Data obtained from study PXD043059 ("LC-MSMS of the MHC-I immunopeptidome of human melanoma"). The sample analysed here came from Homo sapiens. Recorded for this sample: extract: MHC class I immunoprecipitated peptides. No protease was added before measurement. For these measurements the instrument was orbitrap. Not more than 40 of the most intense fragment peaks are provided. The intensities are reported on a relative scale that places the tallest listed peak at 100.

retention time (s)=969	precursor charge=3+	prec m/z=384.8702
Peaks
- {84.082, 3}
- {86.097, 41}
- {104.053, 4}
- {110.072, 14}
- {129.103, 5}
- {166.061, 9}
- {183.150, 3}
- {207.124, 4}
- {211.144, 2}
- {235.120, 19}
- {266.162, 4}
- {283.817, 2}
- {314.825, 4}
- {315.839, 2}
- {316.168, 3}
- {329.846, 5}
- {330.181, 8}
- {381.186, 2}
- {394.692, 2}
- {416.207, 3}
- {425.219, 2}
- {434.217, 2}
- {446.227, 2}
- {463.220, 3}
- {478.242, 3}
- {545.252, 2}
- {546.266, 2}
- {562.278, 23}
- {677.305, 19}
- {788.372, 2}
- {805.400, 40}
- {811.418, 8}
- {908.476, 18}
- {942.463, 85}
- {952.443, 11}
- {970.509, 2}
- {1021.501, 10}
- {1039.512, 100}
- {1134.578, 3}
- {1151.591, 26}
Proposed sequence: LPHKDQRQM - almost certain, 99%
Mods: none
Calculated mass: 1151.5870 Da
Explained intensity: 79%
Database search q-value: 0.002
Taxon: Homo sapiens
Observed mass: 1151.589 Da
Order taken from the database: R7-M9
Identified fragments:
84.082 imm(K-NH3)
86.097 imm(L/I)
104.053 imm(M)
110.072 imm(H)
183.150 a2
207.124 int. PH-CO
211.144 b2
235.120 int. PH
266.162 int. HK
314.825 y7+++
381.186 int. HKD
394.692 y6-NH3++
416.207 y3-H2O
434.217 y3
463.220 y7-NH3++
478.242 int. PHKD
545.252 y4-NH3
562.278 y4
677.305 y5
788.372 y6-NH3
805.400 y6
942.463 y7
1021.501 y8-H2O
1039.512 y8